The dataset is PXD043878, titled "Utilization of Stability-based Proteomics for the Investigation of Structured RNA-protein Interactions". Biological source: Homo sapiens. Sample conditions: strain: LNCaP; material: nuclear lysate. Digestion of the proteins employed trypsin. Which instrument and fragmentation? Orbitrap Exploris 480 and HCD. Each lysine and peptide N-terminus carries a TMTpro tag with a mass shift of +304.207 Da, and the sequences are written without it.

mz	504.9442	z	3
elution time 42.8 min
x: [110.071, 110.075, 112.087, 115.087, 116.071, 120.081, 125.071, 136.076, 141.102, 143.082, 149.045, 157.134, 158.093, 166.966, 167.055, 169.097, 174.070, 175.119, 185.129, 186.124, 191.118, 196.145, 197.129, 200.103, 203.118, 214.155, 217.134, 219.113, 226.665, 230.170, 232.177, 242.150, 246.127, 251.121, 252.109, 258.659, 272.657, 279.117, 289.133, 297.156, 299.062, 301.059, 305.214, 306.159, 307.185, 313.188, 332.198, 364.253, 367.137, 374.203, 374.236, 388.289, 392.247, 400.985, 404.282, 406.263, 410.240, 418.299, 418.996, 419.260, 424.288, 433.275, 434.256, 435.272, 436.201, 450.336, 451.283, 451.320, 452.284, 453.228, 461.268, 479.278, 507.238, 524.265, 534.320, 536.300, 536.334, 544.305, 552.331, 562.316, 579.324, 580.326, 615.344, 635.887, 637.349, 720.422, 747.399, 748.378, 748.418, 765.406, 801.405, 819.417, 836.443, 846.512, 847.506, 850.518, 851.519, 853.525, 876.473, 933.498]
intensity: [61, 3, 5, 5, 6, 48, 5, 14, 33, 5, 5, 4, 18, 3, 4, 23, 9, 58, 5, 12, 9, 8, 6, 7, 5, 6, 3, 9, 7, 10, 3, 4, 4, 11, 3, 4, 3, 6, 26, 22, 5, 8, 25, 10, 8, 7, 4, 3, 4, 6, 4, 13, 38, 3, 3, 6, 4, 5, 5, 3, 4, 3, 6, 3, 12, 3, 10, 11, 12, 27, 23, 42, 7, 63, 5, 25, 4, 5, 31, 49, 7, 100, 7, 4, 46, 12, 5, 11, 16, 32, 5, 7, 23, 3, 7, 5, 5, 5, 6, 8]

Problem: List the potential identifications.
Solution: SSTPAQLAFMR (almost certain, 99%)

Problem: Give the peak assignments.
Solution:
- immonium R-NH3, 112.087
- immonium F, 120.081
- internal PA-CO, 141.102
- internal LA-CO, 157.134
- y1-NH3, 158.093
- internal PA, 169.097
- y1, 175.119
- internal LA, 185.129
- internal AF-CO, 191.118
- internal AQ, 200.103
- internal QL-CO, 214.155
- internal AF, 219.113
- internal QL, 242.150
- internal FM-CO, 251.121
- internal FM, 279.117
- y2-NH3, 289.133
- internal PAQ, 297.156
- intact tag, 305.214
- y2, 306.159
- internal AQL, 313.188
- internal LAF, 332.198
- a1, 364.253
- b1, 392.247
- internal PAQL, 410.240
- y3-NH3, 436.201
- a2, 451.283
- y3, 453.228
- b2-H2O, 461.268
- b2, 479.278
- y4-NH3, 507.238
- y4, 524.265
- a3, 552.331
- b3-H2O, 562.316
- b3, 580.326
- y5, 637.349
- a5, 720.422
- y6-NH3, 748.378
- b5, 748.418
- y6, 765.406
- y7-NH3, 819.417
- y7, 836.443
- b6, 876.473
- y8, 933.498

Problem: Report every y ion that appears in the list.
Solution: y1, y2, y3, y4, y5, y6, y7 and y8.

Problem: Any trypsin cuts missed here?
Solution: Zero.